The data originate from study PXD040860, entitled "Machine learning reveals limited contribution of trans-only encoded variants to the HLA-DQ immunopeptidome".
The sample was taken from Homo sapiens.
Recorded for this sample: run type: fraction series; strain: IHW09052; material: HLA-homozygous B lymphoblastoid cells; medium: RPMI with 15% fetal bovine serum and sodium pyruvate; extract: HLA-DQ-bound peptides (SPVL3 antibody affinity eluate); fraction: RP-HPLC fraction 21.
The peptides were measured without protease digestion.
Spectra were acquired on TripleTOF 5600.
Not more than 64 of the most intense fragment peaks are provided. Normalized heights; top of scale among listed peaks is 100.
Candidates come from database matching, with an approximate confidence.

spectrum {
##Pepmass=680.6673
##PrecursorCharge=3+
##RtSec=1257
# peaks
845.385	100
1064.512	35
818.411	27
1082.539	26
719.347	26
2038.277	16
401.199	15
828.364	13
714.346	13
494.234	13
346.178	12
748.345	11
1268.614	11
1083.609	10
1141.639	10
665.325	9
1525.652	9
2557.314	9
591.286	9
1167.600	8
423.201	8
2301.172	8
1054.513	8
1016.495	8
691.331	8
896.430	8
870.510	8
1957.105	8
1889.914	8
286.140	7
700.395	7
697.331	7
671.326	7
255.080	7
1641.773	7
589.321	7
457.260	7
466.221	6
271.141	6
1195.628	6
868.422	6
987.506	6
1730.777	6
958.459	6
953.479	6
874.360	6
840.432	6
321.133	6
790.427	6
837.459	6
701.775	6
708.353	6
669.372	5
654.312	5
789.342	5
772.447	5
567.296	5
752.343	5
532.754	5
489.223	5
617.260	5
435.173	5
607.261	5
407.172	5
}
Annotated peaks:
  845.385 y7
  423.201 y7++
  958.459 y8 +L
  494.234 b4
  591.286 b5 +P
  719.347 b6 +Q
  818.411 b7 +V
  1082.539 b9 +YT
  1195.628 b10 +L
  828.364 y7-NH3
  401.199 b7-NH3++
  1064.512 b9-H2O
  532.754 b9-H2O++
Peptide: (-17.03)-QPREPQVYTLPPSREEM, 90%
Mods: cyclisation to pyroglutamate on the N-terminus
Calculated mass: 2038.9782 Da
Explained intensity: 44%
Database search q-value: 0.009
Precursor neutral mass: 2038.980 Da